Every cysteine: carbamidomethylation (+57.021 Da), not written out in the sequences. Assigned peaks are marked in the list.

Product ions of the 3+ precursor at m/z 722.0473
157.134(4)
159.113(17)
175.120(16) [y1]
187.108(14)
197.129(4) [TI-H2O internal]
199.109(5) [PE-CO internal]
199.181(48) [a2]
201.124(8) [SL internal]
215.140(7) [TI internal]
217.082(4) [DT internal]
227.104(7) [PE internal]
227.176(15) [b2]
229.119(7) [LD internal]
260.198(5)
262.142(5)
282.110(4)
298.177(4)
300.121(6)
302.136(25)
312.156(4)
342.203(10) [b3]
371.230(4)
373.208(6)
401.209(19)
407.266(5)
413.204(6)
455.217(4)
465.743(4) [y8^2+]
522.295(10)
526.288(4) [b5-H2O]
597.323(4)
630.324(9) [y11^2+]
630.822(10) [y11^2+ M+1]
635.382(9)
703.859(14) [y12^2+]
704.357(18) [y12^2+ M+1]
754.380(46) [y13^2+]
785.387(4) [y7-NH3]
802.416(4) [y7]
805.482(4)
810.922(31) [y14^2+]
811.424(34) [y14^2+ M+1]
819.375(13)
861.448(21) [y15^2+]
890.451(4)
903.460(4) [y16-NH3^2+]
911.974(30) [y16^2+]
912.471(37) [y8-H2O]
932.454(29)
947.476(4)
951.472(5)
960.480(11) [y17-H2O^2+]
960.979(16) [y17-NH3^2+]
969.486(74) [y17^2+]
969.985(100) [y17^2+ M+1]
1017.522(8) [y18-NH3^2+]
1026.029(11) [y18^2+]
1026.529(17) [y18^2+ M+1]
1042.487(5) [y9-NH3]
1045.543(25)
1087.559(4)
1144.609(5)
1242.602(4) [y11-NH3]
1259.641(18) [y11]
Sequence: LLDTTITFSLEQSGTRPER (almost certain)
Modified residues: none
Theoretical neutral mass: 2163.1172 Da
Precursor mass error: +1.3 ppm
Explained intensity: 73%
Backbone bonds with an ion: 11 of 18
Source protein: ER membrane protein complex subunit 1 (EMC1, Q8N766)
Location: 386-404
Species: Homo sapiens
Neutral mass: 2163.120 Da

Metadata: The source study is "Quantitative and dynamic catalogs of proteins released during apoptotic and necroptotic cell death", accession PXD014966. Sample source (organism): Homo sapiens. Sample details: time: 7 h; method: label-free. Proteolysis: trypsin. Fragmentation type: HCD.